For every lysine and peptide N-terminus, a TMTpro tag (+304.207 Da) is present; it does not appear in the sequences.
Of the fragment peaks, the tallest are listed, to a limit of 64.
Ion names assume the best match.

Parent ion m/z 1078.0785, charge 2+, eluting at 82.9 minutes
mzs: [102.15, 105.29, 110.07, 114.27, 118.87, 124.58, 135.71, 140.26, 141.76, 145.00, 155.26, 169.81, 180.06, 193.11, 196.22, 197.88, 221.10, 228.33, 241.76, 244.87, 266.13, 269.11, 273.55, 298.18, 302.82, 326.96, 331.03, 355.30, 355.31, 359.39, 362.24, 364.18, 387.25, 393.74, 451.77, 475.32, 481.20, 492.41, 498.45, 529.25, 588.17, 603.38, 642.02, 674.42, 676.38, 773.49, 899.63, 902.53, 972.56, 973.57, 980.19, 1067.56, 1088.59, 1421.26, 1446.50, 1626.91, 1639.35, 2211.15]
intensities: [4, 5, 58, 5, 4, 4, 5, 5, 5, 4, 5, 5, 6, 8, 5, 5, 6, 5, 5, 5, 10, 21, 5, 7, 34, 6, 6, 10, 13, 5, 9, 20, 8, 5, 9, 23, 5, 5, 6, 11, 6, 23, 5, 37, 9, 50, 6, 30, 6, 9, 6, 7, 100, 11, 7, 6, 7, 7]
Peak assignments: {"529.25": "y4", "1067.56": "y9", "362.24": "b1", "475.32": "b2", "603.38": "b3", "674.42": "b4", "773.49": "b5", "902.53": "b6", "973.57": "b7", "1088.59": "b8", "1626.91": "b13", "266.13": "QH internal", "269.11": "HM internal", "298.18": "PSL internal", "676.38": "PSLLQH internal", "110.07": "Imm-H"}
What it could be:
  GLQAVEADPSLLQHMLE: 99%
Mods: only the fixed ones
Elemental formula: C88[13C]7H156N22[15N]2O30S
Matched intensity: 58%
Cleavages seen: 9 of 16
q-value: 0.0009
Species: Mus musculus

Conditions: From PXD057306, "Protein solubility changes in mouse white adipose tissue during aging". Organism of origin: Mus musculus. The protein sample was treated with trypsin for digestion. Run on Q Exactive HF, fragmented with HCD.